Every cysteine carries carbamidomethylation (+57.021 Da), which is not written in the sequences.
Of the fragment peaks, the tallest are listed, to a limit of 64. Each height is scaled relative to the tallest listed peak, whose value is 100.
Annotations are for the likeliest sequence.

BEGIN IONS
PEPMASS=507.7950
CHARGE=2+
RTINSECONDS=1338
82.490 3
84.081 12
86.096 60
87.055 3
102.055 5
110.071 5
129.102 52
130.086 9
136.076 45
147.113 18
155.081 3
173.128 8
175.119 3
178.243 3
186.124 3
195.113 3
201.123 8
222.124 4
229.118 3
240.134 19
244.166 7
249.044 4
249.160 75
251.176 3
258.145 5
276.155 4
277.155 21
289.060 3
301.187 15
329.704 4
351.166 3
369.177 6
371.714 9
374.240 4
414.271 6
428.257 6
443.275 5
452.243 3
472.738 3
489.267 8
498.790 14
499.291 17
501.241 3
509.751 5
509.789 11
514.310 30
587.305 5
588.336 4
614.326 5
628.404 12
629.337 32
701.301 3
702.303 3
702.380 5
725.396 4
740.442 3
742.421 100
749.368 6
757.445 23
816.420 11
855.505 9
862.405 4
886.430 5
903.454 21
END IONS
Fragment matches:
m/z 147.113: y_1
m/z 244.166: y_2
m/z 301.187: y_3
m/z 414.271: y_4
m/z 628.404: y_6
m/z 757.445: y_7
m/z 443.275: y_8²⁺
m/z 258.145: b_2
m/z 129.102: y_1-H2O
m/z 130.086: y_1-NH3
m/z 249.160: y_5-H2O²⁺
m/z 240.134: b_2-H2O
m/z 369.177: b_3-H2O
m/z 102.055: a_1
m/z 498.790: prec-H2O²⁺
m/z 84.081: imm(K-NH3)
m/z 86.096: imm(L/I)
m/z 499.291: prec-H2O²⁺ 13C
Candidates: {"EKEITIGPK": "99%"}
Mods: none | Monoisotopic mass: 1013.5757 Da | Precursor mass error: -0.3 ppm | Matched intensity: 45% | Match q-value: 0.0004 | Species: Prevotella intermedia | Neutral mass: 1013.575 Da | Residues whose order the peaks leave open: I4-T5

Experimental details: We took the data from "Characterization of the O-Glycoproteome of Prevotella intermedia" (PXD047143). This one is from Prevotella intermedia ATCC 25611 = DSM 20706. Recorded for this sample: strain: ATCC 25611. Cleaved with trypsin. Instrument used: Orbitrap Fusion Lumos. Fragmentation used: HCD.